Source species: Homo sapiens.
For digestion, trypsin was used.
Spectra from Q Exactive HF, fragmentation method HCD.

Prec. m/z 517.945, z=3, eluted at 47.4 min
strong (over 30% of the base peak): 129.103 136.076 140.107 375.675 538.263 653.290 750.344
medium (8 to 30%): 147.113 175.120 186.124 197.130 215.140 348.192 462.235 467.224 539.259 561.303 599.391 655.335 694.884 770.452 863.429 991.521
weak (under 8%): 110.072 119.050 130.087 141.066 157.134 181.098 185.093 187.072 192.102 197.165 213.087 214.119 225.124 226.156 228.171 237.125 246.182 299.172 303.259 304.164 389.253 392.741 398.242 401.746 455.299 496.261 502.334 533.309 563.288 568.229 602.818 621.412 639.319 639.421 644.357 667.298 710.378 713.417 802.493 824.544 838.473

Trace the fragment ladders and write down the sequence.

The 3+ precursor ion, m/z 517.945, has neutral mass 1550.813 Da.

y ions read from the C-terminal end; the starting point is water plus a proton (19.018):
y1 175.120: +156.102 = R
y2 304.164: +129.044 = E
y3 467.224: +163.060 = Y
y4 538.263: +71.039 = A
y5 653.290: +115.027 = D
y6 750.344: +97.054 = P
y7 863.429: +113.085 = L/I
y8 991.521: +128.092 = K
Taking the last y ion from MH+ leaves 560.30 = an unassigned stretch

b-ion series, N-terminus onward, starting at 1.007 (a proton):
b? 348.192: +347.185 = an unassigned stretch
b? 462.235: +114.043 = N
b? 561.303: +99.068 = V
b? 802.493: +241.190 = a mass that would fit K + L/I

Partial sequence: [347.185 Da]NVKLPDAYER. L is written for L/I.

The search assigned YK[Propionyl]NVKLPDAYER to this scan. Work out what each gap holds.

347.185: YK[Propionyl], 347.185 by calculation
Its calculated mass is 1550.809 Da, and the precursor gives 1550.813.

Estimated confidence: 90%
Explained peaks: 136.076 immonium Y | 175.120 y1 | 185.093 internal-PD-CO | 186.124 internal-NV-CO | 187.072 internal-DA | 213.087 internal-PD | 214.119 internal-NV | 228.171 internal-VK | 299.172 internal-K[Propionyl]N | 304.164 y2 | 348.192 b2 | 375.675 y6++ | 392.741 b6-H2O++ | 398.242 internal-K[Propionyl]NV | 401.746 b6++ | 455.299 internal-NVKL | 462.235 b3 | 467.224 y3 | 496.261 y8++ | 533.309 a4 | 538.263 y4 | 561.303 b4 | 602.818 y10++ | 653.290 y5 | 694.884 y11++ | 750.344 y6 | 802.493 b6 | 863.429 y7 | 991.521 y8